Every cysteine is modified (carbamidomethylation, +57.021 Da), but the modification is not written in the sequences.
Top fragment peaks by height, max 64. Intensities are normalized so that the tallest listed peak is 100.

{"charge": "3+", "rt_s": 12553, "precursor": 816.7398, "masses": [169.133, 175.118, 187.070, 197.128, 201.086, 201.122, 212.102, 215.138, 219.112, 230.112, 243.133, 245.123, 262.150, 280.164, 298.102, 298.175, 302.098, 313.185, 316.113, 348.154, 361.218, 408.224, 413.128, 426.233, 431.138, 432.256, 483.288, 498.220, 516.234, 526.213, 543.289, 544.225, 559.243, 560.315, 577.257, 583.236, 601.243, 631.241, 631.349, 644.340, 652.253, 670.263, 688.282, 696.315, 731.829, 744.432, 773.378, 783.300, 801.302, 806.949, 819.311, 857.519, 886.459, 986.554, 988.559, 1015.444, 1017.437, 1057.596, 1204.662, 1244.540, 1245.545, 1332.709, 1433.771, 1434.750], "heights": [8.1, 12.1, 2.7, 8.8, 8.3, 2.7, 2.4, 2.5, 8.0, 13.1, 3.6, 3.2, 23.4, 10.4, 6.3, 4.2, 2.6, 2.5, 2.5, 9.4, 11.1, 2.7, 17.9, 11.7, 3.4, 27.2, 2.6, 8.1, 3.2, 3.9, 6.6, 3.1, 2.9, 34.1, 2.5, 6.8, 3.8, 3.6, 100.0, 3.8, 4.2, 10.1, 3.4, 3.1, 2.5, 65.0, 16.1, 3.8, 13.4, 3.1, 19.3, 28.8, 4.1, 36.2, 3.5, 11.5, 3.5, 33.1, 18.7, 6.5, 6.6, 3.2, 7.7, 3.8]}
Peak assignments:
y1 +R	175.118
y2 +S	262.150
y3 +V	361.218
y4 +A	432.256
y5 +Q	560.315
y6 +A	631.349
y7 +L	744.432
y8 +L	857.519
y9 +E	986.554
y10 +A	1057.596
y11 +F	1204.662
y12 +Q	1332.709
y13 +T	1433.771
b2 +EG	187.070
b3 +E	316.113
b4 +D	431.138
b5 +L	544.225
b6 +G	601.243
b7 +S	688.282
b8 +M	819.311
b10 +PV	1015.444
b12 +TQ	1244.540
y2-NH3	245.123
y5-NH3	543.289
b3-H2O	298.102
b4-H2O	413.128
b5-H2O	526.213
b6-H2O	583.236
b7-H2O	670.263
b8-H2O	801.302
int(PV-CO)	169.133
int(PV)	197.128
int(AE)	201.086
int(VT)	201.122
int(TQ-H2O)	212.102
int(EL-CO)	215.138
int(FA)	219.112
int(TQ)	230.112
int(EL)	243.133
int(PVT-H2O)	280.164
int(PVT)	298.175
int(GED)	302.098
int(LAQ)	313.185
int(FAE)	348.154
int(PVTQ)	426.233
int(PVTQFA)	644.340
b12 isotope	1245.545
ID: EGEDLGSMPVTQFAELLAQAVSR (prob. 99%)
Mods: none | Elemental formula: C105H170N28O37S | Monoisotopic mass: 2447.2002 Da | Share of listed intensity explained: 90% | Protein match: Threonine--tRNA ligase (thrS, Q9I099) | Residues: 611-633 | Organism: Pseudomonas aeruginosa

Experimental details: Sample origin: Pseudomonas aeruginosa PAO1. Sample conditions: material: cells; medium: M9 minimal medium; time: 16 h (mid-log phase). Protease: trypsin. Tandem mass spectra were obtained on Q Exactive.